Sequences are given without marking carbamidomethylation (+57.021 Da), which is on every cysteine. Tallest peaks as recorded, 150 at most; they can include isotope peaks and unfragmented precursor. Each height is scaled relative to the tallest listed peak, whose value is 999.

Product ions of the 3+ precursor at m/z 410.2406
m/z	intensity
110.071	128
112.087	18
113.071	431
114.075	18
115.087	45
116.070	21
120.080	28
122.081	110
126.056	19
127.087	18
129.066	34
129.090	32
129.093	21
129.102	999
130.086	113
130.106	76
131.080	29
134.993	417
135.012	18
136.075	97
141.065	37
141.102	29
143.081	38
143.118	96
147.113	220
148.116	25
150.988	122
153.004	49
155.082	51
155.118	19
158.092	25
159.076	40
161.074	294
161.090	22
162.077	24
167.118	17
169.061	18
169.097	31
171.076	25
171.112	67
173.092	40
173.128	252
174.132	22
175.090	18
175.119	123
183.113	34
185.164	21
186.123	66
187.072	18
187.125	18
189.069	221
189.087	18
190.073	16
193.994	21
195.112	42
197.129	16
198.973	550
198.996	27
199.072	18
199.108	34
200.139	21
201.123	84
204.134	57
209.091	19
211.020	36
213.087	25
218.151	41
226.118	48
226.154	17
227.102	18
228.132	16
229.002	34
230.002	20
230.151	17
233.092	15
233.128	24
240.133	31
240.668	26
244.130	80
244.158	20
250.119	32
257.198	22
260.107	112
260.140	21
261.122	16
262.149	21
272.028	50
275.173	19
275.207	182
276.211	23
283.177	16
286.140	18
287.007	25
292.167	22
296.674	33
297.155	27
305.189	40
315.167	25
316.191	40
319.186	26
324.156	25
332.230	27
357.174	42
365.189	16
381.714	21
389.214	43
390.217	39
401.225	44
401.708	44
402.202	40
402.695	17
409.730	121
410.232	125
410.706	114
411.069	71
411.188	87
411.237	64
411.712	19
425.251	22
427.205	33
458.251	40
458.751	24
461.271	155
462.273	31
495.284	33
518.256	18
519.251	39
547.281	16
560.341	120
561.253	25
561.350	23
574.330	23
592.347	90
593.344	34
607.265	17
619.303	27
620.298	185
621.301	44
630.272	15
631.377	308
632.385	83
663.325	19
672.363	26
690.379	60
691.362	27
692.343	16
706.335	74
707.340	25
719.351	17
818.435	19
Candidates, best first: {"GKKPPEPYKGK": "90%"}
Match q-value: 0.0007; Stretches of unproven order: G1-K2, P5-E6
Peak identities: y1-H2O 129.102, y1-NH3 130.086, y1-H2O M+1 130.106, imm. Y 136.075, y1 147.113, y1 M+1 148.116, b2-NH3 169.097, b2 186.123, b2 M+1 187.125, y2 204.134, y5^2+ 296.674, b6^2+ 319.186, y3 332.230, y8^2+ 458.251, y8^2+ M+1 458.751, y4 495.284, y5 592.347, y7 818.435

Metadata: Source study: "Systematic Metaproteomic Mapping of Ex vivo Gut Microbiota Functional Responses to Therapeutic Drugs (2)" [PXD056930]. Sample conditions: organism: human gut metagenome; material: feces (ex vivo cultured gut microbiota). Digestion enzyme: trypsin. Which instrument and fragmentation? Orbitrap Exploris 480 and HCD.